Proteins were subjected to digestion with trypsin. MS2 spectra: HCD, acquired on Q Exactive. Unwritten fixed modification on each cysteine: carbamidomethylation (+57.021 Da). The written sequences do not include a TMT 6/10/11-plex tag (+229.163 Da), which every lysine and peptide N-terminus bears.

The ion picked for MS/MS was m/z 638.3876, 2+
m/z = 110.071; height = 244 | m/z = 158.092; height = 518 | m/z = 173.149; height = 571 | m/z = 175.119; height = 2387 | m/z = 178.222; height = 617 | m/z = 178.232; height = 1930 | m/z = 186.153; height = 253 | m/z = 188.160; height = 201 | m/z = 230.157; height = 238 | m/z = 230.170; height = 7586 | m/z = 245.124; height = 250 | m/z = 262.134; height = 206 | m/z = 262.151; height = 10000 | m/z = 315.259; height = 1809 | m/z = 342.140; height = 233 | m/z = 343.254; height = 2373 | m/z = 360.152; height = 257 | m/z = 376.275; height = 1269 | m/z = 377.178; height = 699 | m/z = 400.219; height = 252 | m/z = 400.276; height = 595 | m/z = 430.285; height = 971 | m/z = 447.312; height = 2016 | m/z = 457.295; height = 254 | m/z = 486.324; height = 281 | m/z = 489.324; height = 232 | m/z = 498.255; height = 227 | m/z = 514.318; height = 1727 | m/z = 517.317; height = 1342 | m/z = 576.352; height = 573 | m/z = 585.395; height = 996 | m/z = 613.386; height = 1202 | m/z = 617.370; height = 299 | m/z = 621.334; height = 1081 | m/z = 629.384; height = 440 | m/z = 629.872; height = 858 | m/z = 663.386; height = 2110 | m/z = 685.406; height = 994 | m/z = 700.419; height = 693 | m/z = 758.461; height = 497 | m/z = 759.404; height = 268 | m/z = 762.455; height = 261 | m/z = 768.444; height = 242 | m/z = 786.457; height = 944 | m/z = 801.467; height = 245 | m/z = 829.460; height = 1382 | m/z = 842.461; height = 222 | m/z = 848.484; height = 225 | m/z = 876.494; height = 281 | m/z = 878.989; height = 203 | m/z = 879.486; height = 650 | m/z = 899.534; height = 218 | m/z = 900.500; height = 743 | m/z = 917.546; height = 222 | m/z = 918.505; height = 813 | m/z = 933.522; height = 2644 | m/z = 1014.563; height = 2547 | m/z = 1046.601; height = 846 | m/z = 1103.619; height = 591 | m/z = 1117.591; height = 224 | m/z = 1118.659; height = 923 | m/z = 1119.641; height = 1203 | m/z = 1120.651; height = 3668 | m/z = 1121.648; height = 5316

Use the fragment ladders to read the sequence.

The precursor, m/z 638.3876 with charge state 2+, has neutral mass 1274.761 Da.

y series (read from the C-terminus; start 19.018, water plus a proton):
y1 376.275: +357.257 = K(+229.16)
y2 447.312: +71.037 = A
y3 576.352: +129.040 = E
y4 663.386: +87.034 = S
y5 762.455: +99.069 = V
y6 876.494: +114.039 = N
y7 933.522: +57.028 = G
Intact peptide (MH+) less the final y ion: 342.25 = L/I with the terminal +229.16

b ladder, read from the N-terminal end, beginning with a proton (1.007):
b1 343.254: +342.247 = L/I with the terminal +229.16
b2 400.276: +57.022 = G
b3 514.318: +114.042 = N
b4 613.386: +99.068 = V
b5 700.419: +87.033 = S
b6 829.460: +129.041 = E
b7 900.500: +71.040 = A
From the final b ion to the full peptide (MH+, water subtracted): 357.26 = K(+229.16)

The spectrum matches LGNVSEAK, whose calculated mass is 1274.760 Da. Note that the steps do not separate L from I.

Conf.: confident, 99%
Identified fragments:
230.170 whole tag
315.259 a1
343.254 b1
376.275 y1
400.276 b2
430.285 y2-NH3
447.312 y2
486.324 a3
514.318 b3
576.352 y3
585.395 a4
613.386 b4
629.384 precursor-H2O++
629.872 precursor-NH3++
663.386 y4
700.419 b5
762.455 y5
801.467 a6
829.460 b6
876.494 y6
900.500 b7
933.522 y7